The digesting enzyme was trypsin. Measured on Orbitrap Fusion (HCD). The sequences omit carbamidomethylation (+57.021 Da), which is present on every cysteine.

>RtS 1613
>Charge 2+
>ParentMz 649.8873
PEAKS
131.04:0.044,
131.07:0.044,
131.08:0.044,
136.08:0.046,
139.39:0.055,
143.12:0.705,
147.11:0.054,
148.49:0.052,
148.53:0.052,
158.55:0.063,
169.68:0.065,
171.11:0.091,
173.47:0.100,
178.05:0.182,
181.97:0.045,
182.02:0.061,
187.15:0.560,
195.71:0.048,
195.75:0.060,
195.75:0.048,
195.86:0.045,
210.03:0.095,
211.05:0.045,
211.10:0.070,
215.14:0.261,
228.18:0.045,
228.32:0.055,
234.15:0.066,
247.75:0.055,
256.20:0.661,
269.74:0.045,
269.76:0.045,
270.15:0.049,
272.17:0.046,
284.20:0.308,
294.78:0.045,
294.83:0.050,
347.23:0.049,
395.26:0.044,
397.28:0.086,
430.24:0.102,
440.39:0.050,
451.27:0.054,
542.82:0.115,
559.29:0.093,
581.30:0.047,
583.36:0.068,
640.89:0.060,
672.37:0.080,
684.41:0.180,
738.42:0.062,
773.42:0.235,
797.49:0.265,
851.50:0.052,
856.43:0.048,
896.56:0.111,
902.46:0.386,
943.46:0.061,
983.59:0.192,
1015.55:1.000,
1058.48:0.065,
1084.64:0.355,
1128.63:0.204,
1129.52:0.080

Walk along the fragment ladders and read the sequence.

With a charge of 2+, the precursor at m/z 649.8873 amounts to 1297.760 Da as a neutral molecule.

y ions in order from the C-terminus, measured from water plus a proton (19.018):
y1 147.11: +128.09 = K
y2 234.15: +87.04 = S
y3 347.23: +113.08 = L/I
y5 583.36: +236.13 = maybe H + V; order not shown
y6 684.41: +101.05 = T
y7 797.49: +113.08 = L/I
y8 896.56: +99.07 = V
y9 983.59: +87.03 = S
y10 1084.64: +101.05 = T
Interval from the last y ion to the full peptide (MH+): 214.13 = maybe L/I + T; order not shown

From these steps alone: [214.13]TSVLT[236.13]LSK. L is written for L/I.

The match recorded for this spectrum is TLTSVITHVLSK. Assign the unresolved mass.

Gap 214.13 -> TL (214.132)
Gap 236.13 -> HV (236.127)
The peptide's calculated mass is 1297.761 Da.

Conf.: 0.99
Peak labels:
ion	m/z
y1	147.11
y2	234.15
y3	347.23
y5	583.36
y6	684.41
y7	797.49
y8	896.56
y9	983.59
y10	1084.64
y10++	542.82
b2	215.14
a2	187.15
precursor-H2O++	640.89
internal VITH	451.27